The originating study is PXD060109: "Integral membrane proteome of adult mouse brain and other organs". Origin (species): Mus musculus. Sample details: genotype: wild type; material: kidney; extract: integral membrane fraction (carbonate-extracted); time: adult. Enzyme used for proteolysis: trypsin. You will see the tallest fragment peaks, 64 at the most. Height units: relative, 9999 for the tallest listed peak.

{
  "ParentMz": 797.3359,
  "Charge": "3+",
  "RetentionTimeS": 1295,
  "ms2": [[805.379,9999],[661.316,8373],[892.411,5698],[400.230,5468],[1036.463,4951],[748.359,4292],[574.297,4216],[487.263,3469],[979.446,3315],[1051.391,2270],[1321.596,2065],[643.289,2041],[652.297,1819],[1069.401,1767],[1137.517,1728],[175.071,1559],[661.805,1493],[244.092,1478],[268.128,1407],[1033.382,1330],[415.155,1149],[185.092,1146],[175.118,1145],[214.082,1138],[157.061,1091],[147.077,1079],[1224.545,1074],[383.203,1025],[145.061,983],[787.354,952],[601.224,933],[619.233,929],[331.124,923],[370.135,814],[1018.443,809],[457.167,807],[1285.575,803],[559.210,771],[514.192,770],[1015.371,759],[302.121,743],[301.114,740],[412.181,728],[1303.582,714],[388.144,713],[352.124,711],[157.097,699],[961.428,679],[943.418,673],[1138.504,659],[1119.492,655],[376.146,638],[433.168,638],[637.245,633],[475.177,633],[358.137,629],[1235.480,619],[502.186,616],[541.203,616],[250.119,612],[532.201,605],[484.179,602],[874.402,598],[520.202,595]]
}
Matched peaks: 145.061: SG internal | 147.077: a2 | 157.061: b2-H2O | 157.097: SP-CO internal | 175.071: b2 | 175.118: y1 | 185.092: SP internal | 244.092: b3-H2O | 331.124: b4-H2O | 383.203: y4-NH3 | 388.144: b5-H2O | 400.230: y4 | 475.177: b6-H2O | 487.263: y5 | 532.201: b7-H2O | 574.297: y6 | 619.233: b8-H2O | 637.245: b8 | 652.297: y15-H2O++ | 748.359: y8 | 805.379: y9 | 874.402: y10-H2O | 892.411: y10 | 961.428: y11-H2O | 979.446: y11 | 1036.463: y12 | 1051.391: b14-H2O | 1069.401: b14 | 1119.492: y13-H2O | 1137.517: y13 | 1224.545: y14 | 1235.480: b16-H2O | 1303.582: y15-H2O | 1321.596: y15
Best hit: SSSSGSGSGSGSGSPSTGSSGSSSSPGAR - near certain
Mods: none | Chemical formula: C87H144N32O47 | Error: -0.1 ppm | Share of listed intensity explained: 68% | Taxon: Mus musculus | Measured neutral mass: 2388.986 Da | Specificity: one end was not made by the enzyme